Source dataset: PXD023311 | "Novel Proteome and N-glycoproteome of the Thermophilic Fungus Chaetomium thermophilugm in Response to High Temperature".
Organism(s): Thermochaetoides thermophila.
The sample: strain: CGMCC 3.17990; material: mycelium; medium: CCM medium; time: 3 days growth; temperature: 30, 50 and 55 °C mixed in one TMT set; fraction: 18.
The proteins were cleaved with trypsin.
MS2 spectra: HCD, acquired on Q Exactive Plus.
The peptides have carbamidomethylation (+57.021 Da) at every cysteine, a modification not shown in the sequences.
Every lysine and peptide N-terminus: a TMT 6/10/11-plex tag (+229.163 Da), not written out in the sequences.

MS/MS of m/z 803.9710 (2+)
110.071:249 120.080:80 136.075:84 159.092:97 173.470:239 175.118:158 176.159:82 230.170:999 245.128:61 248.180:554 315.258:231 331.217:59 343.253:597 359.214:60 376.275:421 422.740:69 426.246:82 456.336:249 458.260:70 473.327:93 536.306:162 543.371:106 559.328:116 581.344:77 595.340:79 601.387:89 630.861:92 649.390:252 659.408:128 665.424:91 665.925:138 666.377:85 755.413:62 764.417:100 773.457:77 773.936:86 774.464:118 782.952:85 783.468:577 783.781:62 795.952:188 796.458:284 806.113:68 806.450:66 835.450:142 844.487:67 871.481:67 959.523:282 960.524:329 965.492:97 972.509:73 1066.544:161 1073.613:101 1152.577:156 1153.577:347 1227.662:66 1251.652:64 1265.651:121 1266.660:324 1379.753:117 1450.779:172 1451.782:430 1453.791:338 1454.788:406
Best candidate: LISTQADLCK
Match probability: 0.90
Modified residues: only the fixed ones; Chemical formula: C64[13C]8H125N15[15N]2O21S; Calculated mass: 1605.9166 Da; Mass error: +6.8 ppm; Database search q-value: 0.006; Source protein: Phosphatidylglycerol/phosphatidylinositol transfer protein (CTHT_0030370, G0S3R7); Protein's organism: Chaetomium thermophilum; Measured neutral mass: 1605.927 Da; Residues the ladder does not order: T4-Q5
Assigned peaks: 230.17: whole tag; 315.26: a1+; 343.25: b1+; 376.28: y1+; 456.34: b2+; 536.31: y2+; 543.37: b3+; 649.39: y3+; 764.42: y4+; 835.45: y5+